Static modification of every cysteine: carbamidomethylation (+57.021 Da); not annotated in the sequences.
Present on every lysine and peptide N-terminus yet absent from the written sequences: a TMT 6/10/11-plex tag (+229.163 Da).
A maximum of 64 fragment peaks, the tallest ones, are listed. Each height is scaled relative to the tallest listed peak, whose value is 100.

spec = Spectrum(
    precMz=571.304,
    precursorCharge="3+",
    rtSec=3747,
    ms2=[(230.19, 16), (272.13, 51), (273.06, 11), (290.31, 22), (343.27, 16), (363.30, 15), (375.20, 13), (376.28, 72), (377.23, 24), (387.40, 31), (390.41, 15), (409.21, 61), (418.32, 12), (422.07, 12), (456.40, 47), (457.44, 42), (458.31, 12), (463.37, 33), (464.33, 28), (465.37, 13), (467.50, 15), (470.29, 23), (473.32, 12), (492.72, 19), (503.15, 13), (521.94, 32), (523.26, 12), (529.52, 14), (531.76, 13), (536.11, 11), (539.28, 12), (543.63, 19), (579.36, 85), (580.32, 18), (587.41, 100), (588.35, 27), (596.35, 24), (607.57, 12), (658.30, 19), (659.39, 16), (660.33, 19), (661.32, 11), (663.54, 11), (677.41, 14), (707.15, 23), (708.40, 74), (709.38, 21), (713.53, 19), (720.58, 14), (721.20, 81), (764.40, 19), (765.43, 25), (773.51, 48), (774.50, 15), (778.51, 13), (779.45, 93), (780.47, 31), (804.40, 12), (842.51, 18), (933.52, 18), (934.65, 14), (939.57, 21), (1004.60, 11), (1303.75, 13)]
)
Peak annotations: 272.13 y2 +PR, 409.21 y3 +H, 579.36 y5 +GL, 290.31 y5²⁺, 708.40 y6 +E, 779.45 y7 +A, 390.41 y7²⁺, 939.57 y8 +C, 470.29 y8²⁺, 376.28 y9³⁺ +W, 343.27 b1 +L, 456.40 b2 +I, 587.41 b3 +M, 773.51 b4 +W, 387.40 b4²⁺, 933.52 b5 +C, 1004.60 b6 +A, 1303.75 b9 +EGL, 721.20 b10²⁺ +H, 580.32 y5 iso1, 588.35 b3 iso1, 709.38 y6 iso1, 774.50 b4 iso1, 780.47 y7 iso1
Suggested sequence: LIMWCAEGLHPR - 0.99
Share of listed intensity explained: 59%
Bonds covered: 9 of 11
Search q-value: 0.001
Protein: Uncharacterized protein (PECAL_1P34420, A0A8J2SCJ7)
Location: 105-116
Organism: Pelagomonas calceolata
Residues the ladder does not order: G8-L9, P11-R12

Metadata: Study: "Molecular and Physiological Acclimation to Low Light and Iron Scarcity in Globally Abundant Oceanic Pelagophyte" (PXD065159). In terms of species, the sample is from Pelagomonas calceolata. Recorded for this sample: strain: CCMP1756; material: cells; medium: Aquil synthetic seawater; mixed conditions: iron replete, deplete and resupply at high and low light, day and night, plus pooled reference; fraction: 10. The protein sample was treated with trypsin for digestion. Instrument and fragmentation method: LTQ Orbitrap Velos, CID. The fragment scans are low resolution (about ±0.5 m/z).